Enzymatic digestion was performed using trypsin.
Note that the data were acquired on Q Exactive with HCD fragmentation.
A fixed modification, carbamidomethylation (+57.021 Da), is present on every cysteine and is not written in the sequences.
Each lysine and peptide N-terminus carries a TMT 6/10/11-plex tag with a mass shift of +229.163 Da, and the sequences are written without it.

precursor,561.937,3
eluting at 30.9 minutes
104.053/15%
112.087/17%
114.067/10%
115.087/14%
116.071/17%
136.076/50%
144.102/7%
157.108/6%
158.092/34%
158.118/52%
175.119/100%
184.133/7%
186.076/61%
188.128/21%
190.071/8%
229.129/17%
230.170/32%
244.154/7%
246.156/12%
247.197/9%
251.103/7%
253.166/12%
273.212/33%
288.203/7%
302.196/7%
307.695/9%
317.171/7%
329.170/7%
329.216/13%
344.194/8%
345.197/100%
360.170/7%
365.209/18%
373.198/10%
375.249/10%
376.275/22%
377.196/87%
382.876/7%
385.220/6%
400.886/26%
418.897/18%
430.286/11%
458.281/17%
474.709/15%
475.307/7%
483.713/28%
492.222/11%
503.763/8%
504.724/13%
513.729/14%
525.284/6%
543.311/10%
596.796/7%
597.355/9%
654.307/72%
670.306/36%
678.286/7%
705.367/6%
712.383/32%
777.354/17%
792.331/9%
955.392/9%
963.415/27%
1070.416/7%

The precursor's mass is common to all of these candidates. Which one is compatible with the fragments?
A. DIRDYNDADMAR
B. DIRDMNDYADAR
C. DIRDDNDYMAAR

A fits best.

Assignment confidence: 99%
Fragment ions: immonium M 104.053 | immonium R-NH3 112.087 | immonium Y 136.076 | y1-H2O 157.108 | y1-NH3 158.092 | y1 175.119 | y2-NH3 229.129 | intact tag 230.170 | y2 246.156 | b3 2+ 307.695 | b1 345.197 | y3-NH3 360.170 | b4 2+ 365.209 | y3 377.196 | internal IRD 385.220 | a2 430.286 | b2 458.281 | y4 492.222 | b6 2+ 503.763 | b8 2+ 596.796 | b3-NH3 597.355 | b9 2+ 654.307 | y11 2+ 670.306 | y6 678.286 | b4-NH3 712.383 | y7 792.331 | y8 955.392 | y9 1070.416